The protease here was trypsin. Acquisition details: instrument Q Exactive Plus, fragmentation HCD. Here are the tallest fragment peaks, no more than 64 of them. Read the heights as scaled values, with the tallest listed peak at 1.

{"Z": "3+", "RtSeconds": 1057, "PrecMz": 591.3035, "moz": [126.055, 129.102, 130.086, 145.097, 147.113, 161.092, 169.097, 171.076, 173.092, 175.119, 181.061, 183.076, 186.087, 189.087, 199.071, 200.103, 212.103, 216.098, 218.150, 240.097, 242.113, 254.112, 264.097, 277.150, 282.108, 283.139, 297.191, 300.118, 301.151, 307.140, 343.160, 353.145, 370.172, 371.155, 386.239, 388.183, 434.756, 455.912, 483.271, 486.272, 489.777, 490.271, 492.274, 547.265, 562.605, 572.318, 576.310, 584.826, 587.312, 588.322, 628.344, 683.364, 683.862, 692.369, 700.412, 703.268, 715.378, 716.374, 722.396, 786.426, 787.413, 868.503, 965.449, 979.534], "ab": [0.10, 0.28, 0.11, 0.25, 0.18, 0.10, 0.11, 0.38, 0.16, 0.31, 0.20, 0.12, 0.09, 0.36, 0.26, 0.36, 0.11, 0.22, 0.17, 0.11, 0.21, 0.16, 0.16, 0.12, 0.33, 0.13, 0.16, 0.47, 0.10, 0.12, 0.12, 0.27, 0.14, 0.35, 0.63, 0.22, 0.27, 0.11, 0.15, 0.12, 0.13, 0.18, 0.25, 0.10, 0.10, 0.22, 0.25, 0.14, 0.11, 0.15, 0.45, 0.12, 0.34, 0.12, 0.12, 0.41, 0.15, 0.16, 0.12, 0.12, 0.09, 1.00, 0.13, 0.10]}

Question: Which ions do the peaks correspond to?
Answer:
868.503: y8
386.239: y4
300.118: b3-H2O
628.344: y12++
200.103: int. AQ
189.087: a2
371.155: b4-H2O
683.862: y13-NH3++
129.102: y1-H2O
434.756: y8++
199.071: b2-H2O
576.310: y11-NH3++
145.097: y3++
572.318: y5
216.098: int. QS
388.183: int. STAQ
490.271: y9-NH3++
147.113: y1
218.150: y2
297.191: int. PAK
173.092: int. TA
483.271: int. PAKW
584.826: y11++
283.139: int. TAQ-H2O
683.364: y13-H2O++
692.369: y13++
700.412: y6
169.097: int. PA
130.086: y1-NH3
301.151: int. TAQ
979.534: y9-NH3

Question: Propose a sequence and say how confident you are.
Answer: ESTAQSTAQPAKWPAAK
Confidence: firm, 99%

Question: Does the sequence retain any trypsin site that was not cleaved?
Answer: 1 missed: after K12.

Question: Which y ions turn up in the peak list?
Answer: y1, y2, y3, y4, y5, y6, y8, y11, y12 and y13.

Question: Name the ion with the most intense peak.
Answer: The peak at m/z 868.503 is assigned to y8, which represents the last 8 residues (PAKWPAAK), charge 1+.